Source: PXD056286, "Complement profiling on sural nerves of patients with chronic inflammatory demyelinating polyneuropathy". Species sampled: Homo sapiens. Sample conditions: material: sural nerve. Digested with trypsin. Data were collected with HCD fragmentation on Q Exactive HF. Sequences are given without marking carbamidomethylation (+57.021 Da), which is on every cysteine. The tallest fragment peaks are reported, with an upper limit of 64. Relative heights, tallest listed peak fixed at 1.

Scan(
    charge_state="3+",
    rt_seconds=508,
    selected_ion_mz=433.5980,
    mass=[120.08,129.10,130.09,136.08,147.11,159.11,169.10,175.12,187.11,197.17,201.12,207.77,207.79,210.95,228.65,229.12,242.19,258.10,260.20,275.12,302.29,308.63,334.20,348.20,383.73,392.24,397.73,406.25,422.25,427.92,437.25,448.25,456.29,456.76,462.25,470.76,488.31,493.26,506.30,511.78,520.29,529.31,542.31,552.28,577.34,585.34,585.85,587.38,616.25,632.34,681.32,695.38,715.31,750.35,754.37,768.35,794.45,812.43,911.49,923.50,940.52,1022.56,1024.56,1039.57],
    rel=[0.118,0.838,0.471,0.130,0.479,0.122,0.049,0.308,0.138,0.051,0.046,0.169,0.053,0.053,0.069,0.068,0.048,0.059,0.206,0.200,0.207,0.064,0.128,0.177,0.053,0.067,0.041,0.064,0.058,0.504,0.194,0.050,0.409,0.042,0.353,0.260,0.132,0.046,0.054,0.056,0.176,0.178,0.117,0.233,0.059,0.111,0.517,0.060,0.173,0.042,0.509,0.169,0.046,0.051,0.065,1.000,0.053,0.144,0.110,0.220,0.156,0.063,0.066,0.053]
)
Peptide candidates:
#1 KIREGQVEVLK, 99%
Modifications: none | Calculated monoisotopic mass: 1297.7718 Da | Intensity explained: 49% | Cleavages seen: 7 of 10 | From protein: Caveolae-associated protein 1 (CAVIN1, Q6NZI2) | Protein positions: 327-337 | Species: Homo sapiens | Precursor neutral mass: 1297.772 Da
Fragment matches: 129.10 is y1-H2O+; 130.09 is y1-NH3+; 147.11 is y1+; 201.12 is VE-CO internal; 229.12 is VE internal; 242.19 is b2+; 260.20 is y2+; 348.20 is b6-NH3++; 397.73 is b7-NH3++; 406.25 is b7++; 427.92 is precursor-NH3+++; 462.25 is b8-NH3++; 470.76 is b8++; 488.31 is y4+; 511.78 is b9-NH3++; 520.29 is b9++; 529.31 is y9++; 577.34 is y10-NH3++; 585.85 is y10++; 587.38 is y5+; 695.38 is b6-NH3+; 794.45 is b7-NH3+; 923.50 is b8-NH3+; 940.52 is b8+; 1022.56 is b9-NH3+